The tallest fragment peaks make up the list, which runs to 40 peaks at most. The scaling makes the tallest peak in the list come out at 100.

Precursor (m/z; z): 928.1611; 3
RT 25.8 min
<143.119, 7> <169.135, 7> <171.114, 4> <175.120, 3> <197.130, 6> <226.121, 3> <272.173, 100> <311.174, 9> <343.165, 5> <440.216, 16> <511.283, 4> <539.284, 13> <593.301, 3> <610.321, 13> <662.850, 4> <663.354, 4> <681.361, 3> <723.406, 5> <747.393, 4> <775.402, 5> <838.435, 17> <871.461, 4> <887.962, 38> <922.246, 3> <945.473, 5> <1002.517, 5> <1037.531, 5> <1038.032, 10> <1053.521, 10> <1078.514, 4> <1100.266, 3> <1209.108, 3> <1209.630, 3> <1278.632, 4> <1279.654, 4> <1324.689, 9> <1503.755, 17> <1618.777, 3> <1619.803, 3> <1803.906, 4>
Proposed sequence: AVPVNEVALDPGAGPAPQADLDAKVDPR
Est. probability: 90%
Not ruled out: nothing close
Chemical formula: C121H196N34O41; Monoisotopic mass: 2781.4297 Da; Mass error: +11.4 ppm; Bond coverage: 9 of 27; Species: Acididesulfobacillus acetoxydans; Measured neutral mass: 2781.461 Da; Stretches of unproven order: A1-V2, P3-E6, A8-L9, P11-A13, G14-A16, P17-D26
Ions assigned: {"143.119": "a2", "169.135": "int VP-CO", "171.114": "b2", "175.120": "y1", "197.130": "int VP", "226.121": "int PQ", "272.173": "y2", "311.174": "int PVN", "343.165": "int VNE", "440.216": "int PVNE", "539.284": "int PVNEV", "593.301": "b6-NH3", "610.321": "b6", "662.850": "y12²⁺", "663.354": "y12²⁺ M+1", "775.402": "y15²⁺", "887.962": "y18²⁺", "945.473": "y19²⁺", "1037.531": "y21²⁺", "1038.032": "y21²⁺ M+1", "1209.630": "y11-H2O", "1324.689": "y12"}

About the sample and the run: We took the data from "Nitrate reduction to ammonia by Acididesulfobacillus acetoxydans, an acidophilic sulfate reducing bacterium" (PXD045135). Origin (species): Acididesulfobacillus acetoxydans. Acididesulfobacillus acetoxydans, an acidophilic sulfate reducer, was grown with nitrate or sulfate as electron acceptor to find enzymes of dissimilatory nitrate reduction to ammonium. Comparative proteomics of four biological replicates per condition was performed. Conditions of this sample: strain: DSM 29876; material: cells; medium: anoxic basal medium with glycerol and yeast extract; time: mid-exponential phase; treatment: sulfate as electron acceptor (20 mM sulfate). The proteins had been digested by trypsin. For these measurements the instrument was Orbitrap Exploris 480 and fragmentation was done by HCD.